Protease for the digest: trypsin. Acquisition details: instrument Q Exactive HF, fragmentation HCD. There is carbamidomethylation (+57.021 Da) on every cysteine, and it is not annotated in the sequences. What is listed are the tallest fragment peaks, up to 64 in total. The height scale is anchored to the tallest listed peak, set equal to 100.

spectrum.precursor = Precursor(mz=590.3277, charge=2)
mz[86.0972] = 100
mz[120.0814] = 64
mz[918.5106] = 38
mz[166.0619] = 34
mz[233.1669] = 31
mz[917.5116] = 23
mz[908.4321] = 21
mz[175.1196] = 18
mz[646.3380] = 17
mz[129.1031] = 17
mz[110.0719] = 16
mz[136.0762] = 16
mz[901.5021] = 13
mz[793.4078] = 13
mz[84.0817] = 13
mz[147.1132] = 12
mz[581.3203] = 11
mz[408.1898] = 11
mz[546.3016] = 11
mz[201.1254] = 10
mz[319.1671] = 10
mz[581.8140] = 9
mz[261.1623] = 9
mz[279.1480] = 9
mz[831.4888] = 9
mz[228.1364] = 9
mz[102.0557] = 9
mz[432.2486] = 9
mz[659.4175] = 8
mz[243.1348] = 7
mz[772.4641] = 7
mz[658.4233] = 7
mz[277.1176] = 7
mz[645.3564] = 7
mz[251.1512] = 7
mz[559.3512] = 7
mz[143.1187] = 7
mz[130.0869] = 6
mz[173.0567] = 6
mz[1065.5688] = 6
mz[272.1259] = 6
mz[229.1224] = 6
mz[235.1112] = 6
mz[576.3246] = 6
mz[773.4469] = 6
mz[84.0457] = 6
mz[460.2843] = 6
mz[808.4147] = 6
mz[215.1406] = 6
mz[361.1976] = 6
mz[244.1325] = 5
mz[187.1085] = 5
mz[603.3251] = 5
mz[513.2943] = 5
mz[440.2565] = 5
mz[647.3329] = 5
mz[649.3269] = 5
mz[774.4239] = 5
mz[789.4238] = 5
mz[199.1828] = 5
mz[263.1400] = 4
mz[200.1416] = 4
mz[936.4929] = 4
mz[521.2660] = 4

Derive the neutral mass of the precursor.
Applying (m/z − 1.00728) × 2 yields 1178.641 Da.

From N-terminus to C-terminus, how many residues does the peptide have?
Residue count: 10.

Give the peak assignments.
147.1132 y1
319.1671 y3
432.2486 y4
772.4641 y7
901.5021 y8
166.0619 b1
279.1480 b2
408.1898 b3
521.2660 b4
649.3269 b5
918.5106 b8
129.1031 y1-H2O
130.0869 y1-NH3
244.1325 y2-H2O
251.1512 a2
581.3203 precursor-H2O^2
581.8140 precursor-NH3^2
173.0567 int. GD
200.1416 int. QV-CO
215.1406 int. IE-CO
228.1364 int. QV
243.1348 int. IE
84.0457 Imm-E-H2O
84.0817 Imm-K-NH3
86.0972 Imm-L/I
102.0557 Imm-E
110.0719 Imm-H

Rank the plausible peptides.
[+27.9949]-HIEIQVLGDK - high

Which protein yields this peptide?
Propionyl-CoA carboxylase alpha chain, mitochondrial (PCCA, P05165), residues 269 to 278.

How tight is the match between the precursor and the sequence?
The calculated m/z comes out at 590.3220, for an error of +9.6 ppm.